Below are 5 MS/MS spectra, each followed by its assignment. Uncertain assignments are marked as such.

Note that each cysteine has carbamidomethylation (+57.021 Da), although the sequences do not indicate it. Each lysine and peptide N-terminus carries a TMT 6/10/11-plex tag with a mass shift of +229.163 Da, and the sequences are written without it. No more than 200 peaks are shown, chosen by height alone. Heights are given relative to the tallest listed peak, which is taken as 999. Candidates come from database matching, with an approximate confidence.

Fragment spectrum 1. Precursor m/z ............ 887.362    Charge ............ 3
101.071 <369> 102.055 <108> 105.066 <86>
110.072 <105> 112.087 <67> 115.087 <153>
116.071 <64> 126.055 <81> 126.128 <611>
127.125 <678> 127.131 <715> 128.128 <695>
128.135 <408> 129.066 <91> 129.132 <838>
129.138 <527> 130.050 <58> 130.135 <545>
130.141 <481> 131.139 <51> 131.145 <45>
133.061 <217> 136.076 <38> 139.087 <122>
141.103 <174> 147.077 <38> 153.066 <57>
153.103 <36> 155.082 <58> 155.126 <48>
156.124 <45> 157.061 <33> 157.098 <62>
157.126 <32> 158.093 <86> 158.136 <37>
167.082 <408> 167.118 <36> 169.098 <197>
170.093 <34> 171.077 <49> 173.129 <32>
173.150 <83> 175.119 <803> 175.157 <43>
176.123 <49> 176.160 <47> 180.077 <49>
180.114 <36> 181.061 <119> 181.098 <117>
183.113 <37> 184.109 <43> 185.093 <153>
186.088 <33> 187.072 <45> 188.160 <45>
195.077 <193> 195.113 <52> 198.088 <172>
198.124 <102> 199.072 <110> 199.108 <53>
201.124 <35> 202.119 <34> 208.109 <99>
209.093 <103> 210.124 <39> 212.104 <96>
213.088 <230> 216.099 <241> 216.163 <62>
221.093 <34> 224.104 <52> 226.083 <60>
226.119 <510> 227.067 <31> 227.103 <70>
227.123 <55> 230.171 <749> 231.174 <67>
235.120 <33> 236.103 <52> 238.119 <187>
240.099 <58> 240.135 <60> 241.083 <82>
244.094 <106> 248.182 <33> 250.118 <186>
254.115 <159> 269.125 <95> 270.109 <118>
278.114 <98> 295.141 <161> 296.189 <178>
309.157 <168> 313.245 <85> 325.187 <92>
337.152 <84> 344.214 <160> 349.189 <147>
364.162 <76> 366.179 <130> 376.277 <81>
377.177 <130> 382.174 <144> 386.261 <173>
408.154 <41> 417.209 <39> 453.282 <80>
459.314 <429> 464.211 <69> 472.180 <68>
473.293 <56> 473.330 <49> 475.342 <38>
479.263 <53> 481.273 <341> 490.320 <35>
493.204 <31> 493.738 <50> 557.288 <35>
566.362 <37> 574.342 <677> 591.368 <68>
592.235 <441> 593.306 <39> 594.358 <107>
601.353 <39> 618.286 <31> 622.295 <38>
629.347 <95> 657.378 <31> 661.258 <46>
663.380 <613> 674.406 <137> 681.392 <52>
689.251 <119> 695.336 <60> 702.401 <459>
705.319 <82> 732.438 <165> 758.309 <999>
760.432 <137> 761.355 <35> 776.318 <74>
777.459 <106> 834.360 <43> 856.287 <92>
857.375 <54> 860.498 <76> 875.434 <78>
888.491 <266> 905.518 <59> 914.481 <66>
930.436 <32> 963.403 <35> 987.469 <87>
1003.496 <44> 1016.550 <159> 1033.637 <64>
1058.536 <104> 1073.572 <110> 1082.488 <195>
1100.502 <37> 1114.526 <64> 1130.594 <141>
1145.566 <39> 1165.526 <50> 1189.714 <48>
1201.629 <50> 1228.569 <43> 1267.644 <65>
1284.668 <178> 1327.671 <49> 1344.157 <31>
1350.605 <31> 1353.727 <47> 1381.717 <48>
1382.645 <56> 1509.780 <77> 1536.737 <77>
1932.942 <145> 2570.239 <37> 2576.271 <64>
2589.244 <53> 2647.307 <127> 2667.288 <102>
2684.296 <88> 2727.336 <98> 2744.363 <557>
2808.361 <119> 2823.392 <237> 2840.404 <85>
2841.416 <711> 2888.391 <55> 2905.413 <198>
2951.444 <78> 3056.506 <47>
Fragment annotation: immonium Q 101.071, immonium H 110.072, immonium R-NH3 112.087, tag reporter 126.128, tag reporter 127.125, tag reporter 127.131, tag reporter 128.128, tag reporter 128.135, tag reporter 129.132, tag reporter 129.138, tag reporter 130.135, tag reporter 130.141, tag reporter 131.139, tag reporter 131.145, y1-NH3 158.093, y1 175.119, y1 13C 176.123, int. GGA 186.088, tag ion 230.171, tag ion 13C 231.174, int. PQV 325.187, b1 344.214, a2 453.282, b2 481.273, b6++ 493.738, a3 566.362, y4 592.235, b3 594.358, y5-H3PO4 661.258, b4-H3PO4 663.380, y6-H3PO4 758.309, b5-H3PO4 760.432, b4 761.355, y6 856.287, y7-H3PO4 857.375, b7-H3PO4 1016.550, b8-H3PO4 1073.572, y9-H3PO4 1082.488, b7 1114.526, b9-H3PO4 1130.594, b10-H3PO4 1201.629, b9 1228.569, b11-H3PO4 1382.645
Match: NHLS(+79.97)PQQGGAT(+79.97)PQVPS(+79.97)PCCR, probability 0.95
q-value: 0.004
Order not shown by the fragments: P5-Q6, A10-V14, P15-S16, P17-C19

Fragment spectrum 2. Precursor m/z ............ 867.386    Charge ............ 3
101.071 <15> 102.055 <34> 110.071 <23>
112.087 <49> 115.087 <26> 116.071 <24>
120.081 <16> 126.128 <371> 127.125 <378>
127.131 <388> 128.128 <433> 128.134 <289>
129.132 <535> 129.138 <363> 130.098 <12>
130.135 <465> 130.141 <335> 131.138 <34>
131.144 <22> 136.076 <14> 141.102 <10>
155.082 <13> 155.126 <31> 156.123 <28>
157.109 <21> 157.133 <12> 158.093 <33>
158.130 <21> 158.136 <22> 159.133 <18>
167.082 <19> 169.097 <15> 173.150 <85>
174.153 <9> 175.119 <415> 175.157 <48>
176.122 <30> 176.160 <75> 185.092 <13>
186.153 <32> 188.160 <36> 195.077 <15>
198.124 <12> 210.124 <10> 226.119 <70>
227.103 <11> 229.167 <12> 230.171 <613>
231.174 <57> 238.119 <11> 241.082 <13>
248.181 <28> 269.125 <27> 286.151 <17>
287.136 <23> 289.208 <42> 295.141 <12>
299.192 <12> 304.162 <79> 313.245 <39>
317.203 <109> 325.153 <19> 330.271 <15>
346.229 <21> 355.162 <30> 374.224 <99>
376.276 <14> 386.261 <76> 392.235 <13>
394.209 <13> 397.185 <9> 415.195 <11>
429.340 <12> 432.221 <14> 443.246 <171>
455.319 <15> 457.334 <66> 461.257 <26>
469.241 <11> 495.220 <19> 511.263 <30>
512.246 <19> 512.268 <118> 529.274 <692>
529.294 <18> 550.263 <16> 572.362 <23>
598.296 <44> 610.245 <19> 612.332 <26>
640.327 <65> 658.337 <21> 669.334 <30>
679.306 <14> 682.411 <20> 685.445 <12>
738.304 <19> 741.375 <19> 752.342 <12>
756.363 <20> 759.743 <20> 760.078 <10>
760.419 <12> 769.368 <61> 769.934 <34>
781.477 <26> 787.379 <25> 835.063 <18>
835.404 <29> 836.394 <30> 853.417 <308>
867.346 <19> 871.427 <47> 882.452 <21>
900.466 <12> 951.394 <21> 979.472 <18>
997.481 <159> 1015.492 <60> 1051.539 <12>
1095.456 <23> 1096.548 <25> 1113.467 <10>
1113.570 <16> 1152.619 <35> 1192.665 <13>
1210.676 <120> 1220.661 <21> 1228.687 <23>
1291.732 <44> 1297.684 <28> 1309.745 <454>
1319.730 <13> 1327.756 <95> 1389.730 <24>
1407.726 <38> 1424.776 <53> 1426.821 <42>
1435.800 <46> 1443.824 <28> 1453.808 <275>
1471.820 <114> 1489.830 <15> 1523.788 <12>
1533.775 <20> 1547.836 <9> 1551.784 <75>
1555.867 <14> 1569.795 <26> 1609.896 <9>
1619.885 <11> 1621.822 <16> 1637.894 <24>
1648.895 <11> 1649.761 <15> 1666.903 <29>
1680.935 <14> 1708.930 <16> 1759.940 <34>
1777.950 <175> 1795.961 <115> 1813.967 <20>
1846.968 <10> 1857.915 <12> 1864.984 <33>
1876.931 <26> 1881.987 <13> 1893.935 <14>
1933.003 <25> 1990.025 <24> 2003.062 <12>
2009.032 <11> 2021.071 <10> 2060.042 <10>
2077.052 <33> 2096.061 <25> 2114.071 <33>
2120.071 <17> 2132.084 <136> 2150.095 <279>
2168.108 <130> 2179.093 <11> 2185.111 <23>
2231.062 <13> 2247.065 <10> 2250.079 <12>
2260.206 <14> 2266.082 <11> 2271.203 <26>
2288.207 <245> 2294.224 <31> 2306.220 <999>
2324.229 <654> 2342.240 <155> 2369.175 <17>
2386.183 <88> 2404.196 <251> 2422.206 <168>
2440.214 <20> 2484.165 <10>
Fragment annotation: immonium Q 101.071, immonium E 102.055, immonium R-NH3 112.087, tag reporter 126.128, tag reporter 127.125, tag reporter 127.131, tag reporter 128.128, tag reporter 128.134, tag reporter 129.132, tag reporter 129.138, tag reporter 130.135, tag reporter 130.141, tag reporter 131.138, tag reporter 131.144, y1-H2O 157.109, y1-NH3 158.093, y1 175.119, y1 13C 176.122, tag ion 230.171, tag ion 13C 231.174, y2-H2O 286.151, y2-NH3 287.136, a1 289.208, y2 304.162, b1 317.203, a2 346.229, int. PQE 355.162, b2 374.224, y3-NH3 415.195, y3 432.221, b3-H3PO4 443.246, y4-H2O 511.263, y4-NH3 512.246, y4 529.274, int. DVK 572.362, y5-H3PO4 598.296, b4-H3PO4 610.245, y6-H3PO4 669.334, int. LDVK 685.445, b5-H3PO4 738.304, y7-H3PO4 756.363, y8-H3PO4 853.417, y8 951.394, b8-H3PO4 1095.456, y9-H3PO4 1210.676, y10-H3PO4 1309.745, y10 1407.726, y11-H3PO4 1424.776, b10-H3PO4 1551.784, b10 1649.761, y13-H3PO4 1666.903
Match: SGS(+79.97)S(+79.97)QELDVKPSAS(+79.97)PQER, probability 0.95
Order not shown by the fragments: S3-D8, V9-K10, P11-S14

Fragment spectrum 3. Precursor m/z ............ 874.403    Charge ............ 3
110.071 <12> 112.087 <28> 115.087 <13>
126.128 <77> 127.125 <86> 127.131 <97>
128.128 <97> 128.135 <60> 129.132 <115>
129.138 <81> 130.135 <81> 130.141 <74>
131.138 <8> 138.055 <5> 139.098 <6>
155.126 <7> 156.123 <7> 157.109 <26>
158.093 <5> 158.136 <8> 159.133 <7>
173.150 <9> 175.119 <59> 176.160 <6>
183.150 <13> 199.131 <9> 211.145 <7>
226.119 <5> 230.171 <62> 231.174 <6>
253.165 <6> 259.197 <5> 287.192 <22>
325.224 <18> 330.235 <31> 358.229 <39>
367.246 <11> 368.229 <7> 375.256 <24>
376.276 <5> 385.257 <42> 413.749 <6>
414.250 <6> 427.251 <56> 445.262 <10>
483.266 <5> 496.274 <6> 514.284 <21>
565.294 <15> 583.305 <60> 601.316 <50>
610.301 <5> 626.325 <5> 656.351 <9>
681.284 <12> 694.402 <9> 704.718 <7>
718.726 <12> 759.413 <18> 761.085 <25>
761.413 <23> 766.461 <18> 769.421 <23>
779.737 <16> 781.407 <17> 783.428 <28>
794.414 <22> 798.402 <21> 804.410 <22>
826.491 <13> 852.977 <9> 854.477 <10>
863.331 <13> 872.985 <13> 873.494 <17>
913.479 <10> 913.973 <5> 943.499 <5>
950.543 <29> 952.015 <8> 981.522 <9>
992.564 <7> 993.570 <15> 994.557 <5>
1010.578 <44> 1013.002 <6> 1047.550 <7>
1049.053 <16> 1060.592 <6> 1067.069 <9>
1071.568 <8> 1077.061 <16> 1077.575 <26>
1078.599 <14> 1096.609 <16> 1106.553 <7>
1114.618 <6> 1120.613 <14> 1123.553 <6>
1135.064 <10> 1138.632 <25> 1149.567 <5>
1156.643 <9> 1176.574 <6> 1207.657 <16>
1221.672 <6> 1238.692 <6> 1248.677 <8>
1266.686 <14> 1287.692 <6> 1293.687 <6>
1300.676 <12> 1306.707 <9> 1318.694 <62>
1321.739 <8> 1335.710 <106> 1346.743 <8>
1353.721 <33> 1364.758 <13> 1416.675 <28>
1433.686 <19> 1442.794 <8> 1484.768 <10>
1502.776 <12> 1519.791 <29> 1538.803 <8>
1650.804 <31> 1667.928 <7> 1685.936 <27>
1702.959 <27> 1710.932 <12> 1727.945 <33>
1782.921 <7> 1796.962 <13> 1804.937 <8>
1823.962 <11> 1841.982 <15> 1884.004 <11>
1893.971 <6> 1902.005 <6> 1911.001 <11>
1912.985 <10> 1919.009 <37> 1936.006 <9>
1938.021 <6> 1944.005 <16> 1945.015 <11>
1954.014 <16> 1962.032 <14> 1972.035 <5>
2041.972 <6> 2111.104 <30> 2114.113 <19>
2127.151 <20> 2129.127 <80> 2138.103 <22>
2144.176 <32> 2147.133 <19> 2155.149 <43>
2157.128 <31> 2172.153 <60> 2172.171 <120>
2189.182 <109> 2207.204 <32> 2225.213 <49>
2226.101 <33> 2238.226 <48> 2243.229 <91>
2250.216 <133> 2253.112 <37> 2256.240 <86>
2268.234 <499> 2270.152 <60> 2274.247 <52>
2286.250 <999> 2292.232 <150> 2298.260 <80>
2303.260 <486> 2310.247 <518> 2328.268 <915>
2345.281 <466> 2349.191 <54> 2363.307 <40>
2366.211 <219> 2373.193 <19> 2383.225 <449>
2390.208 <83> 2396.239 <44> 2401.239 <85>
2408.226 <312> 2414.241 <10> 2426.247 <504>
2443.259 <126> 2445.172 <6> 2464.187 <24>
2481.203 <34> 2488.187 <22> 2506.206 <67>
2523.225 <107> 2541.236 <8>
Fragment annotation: immonium R-NH3 112.087, tag reporter 126.128, tag reporter 127.125, tag reporter 127.131, tag reporter 128.128, tag reporter 128.135, tag reporter 129.132, tag reporter 129.138, tag reporter 130.135, tag reporter 130.141, tag reporter 131.138, y1-H2O 157.109, y1-NH3 158.093, y1 175.119, tag ion 230.171, tag ion 13C 231.174, a1 259.197, b1 287.192, a2 330.235, b2 358.229, y3-H2O 367.246, y3-NH3 368.229, y3 385.257, y7++ 413.749, y7++ 13C 414.250, b3-H3PO4 427.251, b4-H3PO4 514.284, b5-H3PO4 601.316, b5-H2O 681.284, y7 826.491, y9-H3PO4 992.564, b9-H3PO4 1138.632, b10-H3PO4 1266.686, b11-H3PO4 1433.686
Match: GAS(+79.97)SSPQRRQS(+79.97)PS(+79.97)PSTRPIR, probability 0.40; alternatively GASSS(+79.97)PQRRQS(+79.97)PS(+79.97)PSTRPIR, probability 0.15; alternatively GASS(+79.97)SPQRRQS(+79.97)PS(+79.97)PSTRPIR, probability 0.10

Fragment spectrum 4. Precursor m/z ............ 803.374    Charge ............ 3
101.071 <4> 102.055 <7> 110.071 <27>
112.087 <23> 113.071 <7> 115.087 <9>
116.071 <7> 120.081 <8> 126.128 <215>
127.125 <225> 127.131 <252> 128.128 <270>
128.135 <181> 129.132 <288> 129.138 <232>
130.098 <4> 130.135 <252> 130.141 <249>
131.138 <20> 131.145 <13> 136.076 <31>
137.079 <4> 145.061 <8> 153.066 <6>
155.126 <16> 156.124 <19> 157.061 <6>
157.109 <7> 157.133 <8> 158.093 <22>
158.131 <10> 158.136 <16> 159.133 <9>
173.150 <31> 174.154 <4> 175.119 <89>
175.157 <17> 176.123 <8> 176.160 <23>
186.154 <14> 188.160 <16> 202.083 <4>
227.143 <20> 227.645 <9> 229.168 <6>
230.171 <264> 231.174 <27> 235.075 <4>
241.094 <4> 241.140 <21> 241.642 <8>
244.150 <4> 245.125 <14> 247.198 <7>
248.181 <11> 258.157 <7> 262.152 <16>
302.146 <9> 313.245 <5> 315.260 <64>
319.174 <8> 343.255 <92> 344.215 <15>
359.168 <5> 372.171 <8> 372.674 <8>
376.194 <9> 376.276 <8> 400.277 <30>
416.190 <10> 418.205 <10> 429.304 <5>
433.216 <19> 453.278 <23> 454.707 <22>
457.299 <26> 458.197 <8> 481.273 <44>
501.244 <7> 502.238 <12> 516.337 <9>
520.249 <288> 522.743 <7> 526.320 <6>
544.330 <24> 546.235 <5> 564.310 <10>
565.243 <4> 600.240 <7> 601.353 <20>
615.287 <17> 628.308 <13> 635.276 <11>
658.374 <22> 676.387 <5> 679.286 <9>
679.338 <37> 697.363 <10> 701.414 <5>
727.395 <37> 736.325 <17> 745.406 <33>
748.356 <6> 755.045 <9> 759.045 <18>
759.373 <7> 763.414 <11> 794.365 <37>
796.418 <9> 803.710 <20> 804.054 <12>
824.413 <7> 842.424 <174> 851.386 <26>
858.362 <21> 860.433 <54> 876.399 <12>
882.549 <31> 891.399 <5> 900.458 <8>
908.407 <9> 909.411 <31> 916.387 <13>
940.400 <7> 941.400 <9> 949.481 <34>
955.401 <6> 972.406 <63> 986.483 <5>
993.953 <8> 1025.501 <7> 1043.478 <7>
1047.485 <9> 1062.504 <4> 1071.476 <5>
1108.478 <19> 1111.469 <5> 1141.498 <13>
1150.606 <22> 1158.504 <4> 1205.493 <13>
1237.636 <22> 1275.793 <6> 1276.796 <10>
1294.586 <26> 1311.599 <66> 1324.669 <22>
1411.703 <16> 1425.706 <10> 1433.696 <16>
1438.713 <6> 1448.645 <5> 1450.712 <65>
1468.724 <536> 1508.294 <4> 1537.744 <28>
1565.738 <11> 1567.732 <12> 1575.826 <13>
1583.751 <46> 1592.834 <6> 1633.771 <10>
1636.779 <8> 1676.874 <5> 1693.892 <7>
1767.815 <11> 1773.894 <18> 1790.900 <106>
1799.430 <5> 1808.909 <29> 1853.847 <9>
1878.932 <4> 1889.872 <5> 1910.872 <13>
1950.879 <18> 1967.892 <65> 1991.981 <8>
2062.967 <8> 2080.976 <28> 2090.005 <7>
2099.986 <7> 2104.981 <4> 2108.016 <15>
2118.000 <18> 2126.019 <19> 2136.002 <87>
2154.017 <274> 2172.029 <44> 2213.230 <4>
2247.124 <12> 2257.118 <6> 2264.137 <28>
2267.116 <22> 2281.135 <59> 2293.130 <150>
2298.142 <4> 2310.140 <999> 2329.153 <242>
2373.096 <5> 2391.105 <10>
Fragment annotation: immonium R-NH3 112.087, tag reporter 126.128, tag reporter 127.125, tag reporter 127.131, tag reporter 128.128, tag reporter 128.135, tag reporter 129.132, tag reporter 129.138, tag reporter 130.135, tag reporter 130.141, tag reporter 131.138, tag reporter 131.145, y1-H2O 157.109, y1-NH3 158.093, y1 175.119, y1 13C 176.123, int. GGS 202.083, tag ion 230.171, tag ion 13C 231.174, y2-NH3 245.125, y2 262.152, y3-NH3 302.146, a1 315.260, y3 319.174, b1 343.255, y4-NH3 359.168, y4 376.194, b2 400.277, y5-NH3 416.190, a3 429.304, y5 433.216, b3 457.299, y6-H2O 502.238, a4 516.337, y6 520.249, b4-H2O 526.320, b4 544.330, b5 601.353, y7 635.276, b6 658.374, b7-H3PO4 727.395, y8 736.325, b8-H3PO4 842.424, b8 940.400, b10-H3PO4 986.483, y10 1150.606, y11 1237.636, y12 1324.669, y13 1411.703, y14-H2O 1450.712, y14 1468.724, y15-H2O 1565.738, y15 1583.751, b16-H3PO4 1790.900, y19-H3PO4 1853.847, y20-H3PO4 1910.872, y21-H3PO4 1967.892, b19-H3PO4 1991.981
Match: LGGSGGS(+79.97)N(+0.98)GSSSGKTDSGGGSR, probability 0.90
Order not shown by the fragments: G13-K14

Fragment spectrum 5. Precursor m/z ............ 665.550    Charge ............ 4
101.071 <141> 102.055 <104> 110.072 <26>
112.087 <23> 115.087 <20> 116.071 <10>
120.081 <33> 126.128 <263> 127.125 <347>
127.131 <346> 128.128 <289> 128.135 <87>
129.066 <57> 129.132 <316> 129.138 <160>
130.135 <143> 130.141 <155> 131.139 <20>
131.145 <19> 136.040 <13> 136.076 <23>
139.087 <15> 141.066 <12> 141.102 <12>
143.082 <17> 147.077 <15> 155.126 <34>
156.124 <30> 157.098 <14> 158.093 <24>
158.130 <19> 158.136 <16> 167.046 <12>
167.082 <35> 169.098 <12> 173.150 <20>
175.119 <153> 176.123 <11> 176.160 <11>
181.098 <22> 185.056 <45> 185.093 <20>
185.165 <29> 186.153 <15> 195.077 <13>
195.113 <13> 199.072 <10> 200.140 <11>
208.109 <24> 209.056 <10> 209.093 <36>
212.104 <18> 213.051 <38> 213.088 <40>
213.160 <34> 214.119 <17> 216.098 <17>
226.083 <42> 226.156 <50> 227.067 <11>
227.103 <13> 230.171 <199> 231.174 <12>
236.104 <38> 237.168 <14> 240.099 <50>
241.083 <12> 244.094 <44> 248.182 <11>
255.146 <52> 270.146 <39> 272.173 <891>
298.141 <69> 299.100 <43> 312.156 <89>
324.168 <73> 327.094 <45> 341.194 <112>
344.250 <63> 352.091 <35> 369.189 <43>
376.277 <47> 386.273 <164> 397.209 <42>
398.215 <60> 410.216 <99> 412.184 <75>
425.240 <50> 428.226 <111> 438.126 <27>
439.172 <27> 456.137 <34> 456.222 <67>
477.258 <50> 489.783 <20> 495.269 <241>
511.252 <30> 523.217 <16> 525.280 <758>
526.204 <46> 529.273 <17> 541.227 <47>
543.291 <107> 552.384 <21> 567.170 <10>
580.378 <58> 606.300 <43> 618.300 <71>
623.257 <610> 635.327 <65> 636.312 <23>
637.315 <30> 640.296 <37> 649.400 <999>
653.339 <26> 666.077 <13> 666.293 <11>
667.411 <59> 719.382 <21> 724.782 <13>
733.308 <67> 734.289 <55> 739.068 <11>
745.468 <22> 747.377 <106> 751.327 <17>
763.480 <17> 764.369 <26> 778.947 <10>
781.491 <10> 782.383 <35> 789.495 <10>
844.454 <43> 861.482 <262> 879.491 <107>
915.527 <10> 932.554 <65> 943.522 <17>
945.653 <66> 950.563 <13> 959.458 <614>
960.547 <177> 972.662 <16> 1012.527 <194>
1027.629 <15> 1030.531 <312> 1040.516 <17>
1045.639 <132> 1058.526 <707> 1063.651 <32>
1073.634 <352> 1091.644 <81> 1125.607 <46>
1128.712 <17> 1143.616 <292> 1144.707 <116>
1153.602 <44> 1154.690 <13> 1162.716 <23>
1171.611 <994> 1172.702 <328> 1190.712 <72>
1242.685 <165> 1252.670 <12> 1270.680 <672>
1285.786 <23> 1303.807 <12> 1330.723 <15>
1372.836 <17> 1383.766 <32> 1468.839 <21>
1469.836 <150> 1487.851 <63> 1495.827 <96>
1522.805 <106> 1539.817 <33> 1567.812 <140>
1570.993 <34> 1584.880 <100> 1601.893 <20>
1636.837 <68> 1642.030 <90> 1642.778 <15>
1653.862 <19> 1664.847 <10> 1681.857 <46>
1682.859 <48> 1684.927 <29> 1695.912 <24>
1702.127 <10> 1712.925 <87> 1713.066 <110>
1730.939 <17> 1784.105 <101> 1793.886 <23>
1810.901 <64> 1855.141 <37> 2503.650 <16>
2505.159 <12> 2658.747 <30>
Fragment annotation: immonium Q 101.071, immonium E 102.055, immonium R-NH3 112.087, tag reporter 126.128, tag reporter 127.125, tag reporter 127.131, tag reporter 128.128, tag reporter 128.135, tag reporter 129.132, tag reporter 129.138, tag reporter 130.135, tag reporter 130.141, tag reporter 131.139, tag reporter 131.145, int. PS-CO 157.098, y1-NH3 158.093, int. PS-H2O 167.082, y1 175.119, y1 13C 176.123, int. PS 185.093, int. VI-CO 185.165, int. PP 195.113, int. PD 213.088, int. VI 213.160, int. NE-CO 216.098, int. NE-H2O 226.083, tag ion 230.171, tag ion 13C 231.174, int. NE 244.094, y2-NH3 255.146, y2 272.173, int. PDV 312.156, y3-H3PO4 341.194, int. PSS(+79.97) 352.091, b1 386.273, int. PDVI 425.240, y4-H3PO4 428.226, y3 439.172, y5-H3PO4 525.280, y4 526.204, a3 552.384, b3 580.378, y5 623.257, b4-H3PO4 649.400, y6-H3PO4 653.339, a4 719.382, y6-H2O 733.308, y6-NH3 734.289, b4 747.377, y7-H3PO4 782.383, b6-H3PO4 861.482, b6 959.458, b7-H3PO4 960.547, a7 1030.531, b7-H2O 1040.516, b7 1058.526, b8-H3PO4 1073.634, a8 1143.616, b8-H2O 1153.602, b8 1171.611, b9-H3PO4 1172.702, a9 1242.685, b9-H2O 1252.670, b9 1270.680, b10-H3PO4 1285.786, b10 1383.766, b12-H3PO4 1567.812, b13-H3PO4 1681.857, b13-H3PO4 13C 1682.859, b14-H3PO4 1810.901
Match: RPPS(+79.97)PDVIVLS(+79.97)DNEQPSS(+79.97)PR, probability 0.95
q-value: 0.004
Order not shown by the fragments: P5-D6, S11-Q15

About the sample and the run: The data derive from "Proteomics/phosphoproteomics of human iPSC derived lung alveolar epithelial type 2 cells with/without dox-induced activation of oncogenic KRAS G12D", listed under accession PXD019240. Sample species: Homo sapiens. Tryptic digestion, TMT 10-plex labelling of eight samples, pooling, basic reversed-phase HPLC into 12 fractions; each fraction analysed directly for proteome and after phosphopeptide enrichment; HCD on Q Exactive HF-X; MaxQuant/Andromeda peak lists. Protease used: trypsin. The peptides were measured on Q Exactive HF-X. Fragments with a clear isotope pattern were recalculated as singly charged ions.